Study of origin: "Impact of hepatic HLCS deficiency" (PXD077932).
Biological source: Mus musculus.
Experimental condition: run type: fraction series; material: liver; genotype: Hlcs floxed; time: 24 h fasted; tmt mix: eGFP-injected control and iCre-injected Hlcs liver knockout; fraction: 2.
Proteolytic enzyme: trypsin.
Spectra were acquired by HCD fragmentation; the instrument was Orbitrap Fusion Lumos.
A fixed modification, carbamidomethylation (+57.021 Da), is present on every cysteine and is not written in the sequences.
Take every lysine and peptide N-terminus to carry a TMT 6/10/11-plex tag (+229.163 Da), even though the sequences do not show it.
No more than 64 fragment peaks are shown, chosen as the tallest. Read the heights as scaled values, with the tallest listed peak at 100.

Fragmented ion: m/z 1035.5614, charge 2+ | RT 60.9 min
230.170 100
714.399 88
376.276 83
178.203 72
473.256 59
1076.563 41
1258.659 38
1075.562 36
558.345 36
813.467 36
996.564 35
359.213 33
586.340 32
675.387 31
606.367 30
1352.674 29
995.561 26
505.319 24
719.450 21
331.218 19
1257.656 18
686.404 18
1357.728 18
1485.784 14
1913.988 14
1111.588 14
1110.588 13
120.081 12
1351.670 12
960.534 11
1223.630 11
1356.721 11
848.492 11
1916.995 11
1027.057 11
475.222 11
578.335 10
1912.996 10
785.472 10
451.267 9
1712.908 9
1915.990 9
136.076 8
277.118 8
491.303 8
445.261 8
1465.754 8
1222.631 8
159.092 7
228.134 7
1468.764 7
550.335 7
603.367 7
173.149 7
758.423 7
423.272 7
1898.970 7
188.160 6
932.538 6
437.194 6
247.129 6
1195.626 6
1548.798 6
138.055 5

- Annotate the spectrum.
  m/z 376.276: y1 +K
m/z 505.319: y2 +E
m/z 606.367: y3 +T
m/z 719.450: y4 +L
m/z 848.492: y5 +E
m/z 995.561: y6 +F
m/z 1110.588: y7 +D
m/z 1257.656: y8 +F
m/z 1356.721: y9 +V
m/z 359.213: b1 +E
m/z 473.256: b2 +N
m/z 586.340: b3 +I
m/z 714.399: b4 +Q
m/z 813.467: b5 +V
m/z 960.534: b6 +F
m/z 1075.562: b7 +D
m/z 1222.631: b8 +F
m/z 1351.670: b9 +E
m/z 331.218: a1
m/z 445.261: a2
m/z 558.345: a3
m/z 686.404: a4
m/z 785.472: a5
m/z 932.538: a6
m/z 1027.057: prec-NH3++
m/z 228.134: NI internal
m/z 277.118: FE internal
m/z 120.081: F immonium
m/z 230.170: tag ion
m/z 1076.563: b7 M+1
m/z 1111.588: y7 M+1
m/z 1223.630: b8 M+1
m/z 1357.728: y9 M+1

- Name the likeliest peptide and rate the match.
  ENIQVFDFELTEK
Match confidence: 0.99

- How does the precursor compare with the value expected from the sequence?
  The mass error is -0.2 ppm, as the calculated m/z is 1035.5616.